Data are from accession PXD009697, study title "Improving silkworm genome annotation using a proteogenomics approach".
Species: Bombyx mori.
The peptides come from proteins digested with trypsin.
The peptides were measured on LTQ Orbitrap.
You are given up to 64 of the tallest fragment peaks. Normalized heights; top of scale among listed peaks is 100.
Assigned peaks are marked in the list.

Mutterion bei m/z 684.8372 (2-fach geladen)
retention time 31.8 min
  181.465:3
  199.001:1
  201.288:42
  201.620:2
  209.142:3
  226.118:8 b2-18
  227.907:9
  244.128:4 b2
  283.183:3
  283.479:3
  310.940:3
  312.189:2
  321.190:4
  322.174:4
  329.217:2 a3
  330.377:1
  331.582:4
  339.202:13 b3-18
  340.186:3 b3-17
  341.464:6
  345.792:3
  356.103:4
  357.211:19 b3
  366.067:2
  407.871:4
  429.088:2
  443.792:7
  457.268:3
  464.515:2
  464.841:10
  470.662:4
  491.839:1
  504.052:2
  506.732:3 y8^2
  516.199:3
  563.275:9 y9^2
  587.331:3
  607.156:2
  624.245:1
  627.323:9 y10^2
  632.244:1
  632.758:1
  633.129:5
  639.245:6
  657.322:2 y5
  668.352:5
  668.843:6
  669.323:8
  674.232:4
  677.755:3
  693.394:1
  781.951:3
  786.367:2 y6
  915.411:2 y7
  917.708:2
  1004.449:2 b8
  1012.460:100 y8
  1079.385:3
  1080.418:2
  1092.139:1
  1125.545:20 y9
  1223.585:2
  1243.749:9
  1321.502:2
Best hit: DKLPQ[Deamidated]EYEAFK (very high)
Chemical formula: C63H93N13O21; Theoretical neutral mass: 1367.6609 Da; Precursor error: -0.8 ppm; Cleavages seen: 7 of 10; Protein match: Chemosensory protein 7 (CSP11, Q3LB95); Taxon: Bombyx mori; Observed mass: 1367.660 Da; Stretches of unproven order: Y7-E8, A9-K11